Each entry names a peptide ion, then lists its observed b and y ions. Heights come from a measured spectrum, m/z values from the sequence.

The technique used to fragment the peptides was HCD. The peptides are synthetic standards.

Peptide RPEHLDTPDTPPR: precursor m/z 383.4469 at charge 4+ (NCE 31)
175.119 66 y1
185.116 19 y3^2
254.161 23 b2
260.635 13 b4^2
272.172 82 y2
317.177 7 b5^2
369.224 72 y3
374.690 95 b6^2
383.204 100 b3
425.214 58 b7^2
470.272 17 y4
473.741 4 b8^2
520.263 43 b4
531.254 20 b9^2
585.299 5 y5
633.347 12 b5
748.374 24 b6
849.421 14 b7

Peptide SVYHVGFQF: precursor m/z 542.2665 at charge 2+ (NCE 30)
166.086 100 y1
187.108 43 b2
294.145 11 y2
395.698 5 b7^2
459.727 3 b8^2
487.230 33 b4
586.298 35 b5
597.303 5 y5
643.320 41 b6
734.362 4 y6
790.388 61 b7
897.425 26 y7
918.447 34 b8

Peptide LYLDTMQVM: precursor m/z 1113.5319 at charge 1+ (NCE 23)
277.155 2 b2
377.185 6 y3
390.239 2 b3
505.266 5 b4
508.226 6 y4
606.313 9 b5
609.273 5 y5
724.300 3 y6
737.354 30 b6
837.384 11 y7
865.412 56 b7
964.481 100 b8

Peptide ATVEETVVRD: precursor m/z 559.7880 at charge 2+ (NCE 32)
173.092 19 b2
272.160 2 b3
290.146 11 y2
389.214 15 y3
401.203 3 b4
488.283 12 y4
589.330 38 y5
718.373 69 y6
847.416 100 y7
946.484 43 y8
1047.532 2 y9

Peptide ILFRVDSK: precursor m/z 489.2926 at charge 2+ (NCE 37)
147.113 30 y1
227.175 17 b2
234.145 90 y2
349.172 6 y3
374.244 2 b3
376.208 1 y6^2
432.751 9 y7^2
448.240 5 y4
530.345 20 b4
604.341 8 y5
629.413 4 b5
744.440 100 b6
751.410 85 y6
831.472 5 b7
864.494 68 y7

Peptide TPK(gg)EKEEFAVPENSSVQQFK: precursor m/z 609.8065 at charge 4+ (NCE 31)
147.113 13 y1
199.108 16 b2
294.181 10 y2
325.187 6 y5^2
412.219 8 y7^2
422.240 10 y3
441.246 4 b3
478.738 4 b7^2
550.298 49 y4
552.272 18 b8^2
570.288 5 b4
582.288 11 y10^2
587.791 68 b9^2
637.325 100 b10^2
649.367 47 y5
685.851 8 b11^2
698.383 5 b5
736.399 54 y6
750.372 23 b12^2
807.394 12 b13^2
823.431 31 y7
827.426 5 b6
937.474 17 y8
956.468 5 b7
1174.574 14 b9
1273.642 28 b10

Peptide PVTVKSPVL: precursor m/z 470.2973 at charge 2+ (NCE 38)
132.102 18 y1
197.128 100 b2
231.170 10 y2
298.176 37 b3
306.689 4 b6^2
328.223 47 y3
355.216 17 b7^2
397.245 20 b4
404.750 1 b8^2
415.255 27 y4
525.340 11 b5
543.350 21 y5
612.372 21 b6
642.419 4 y6
709.424 2 b7
743.466 8 y7
808.493 1 b8
842.535 2 y8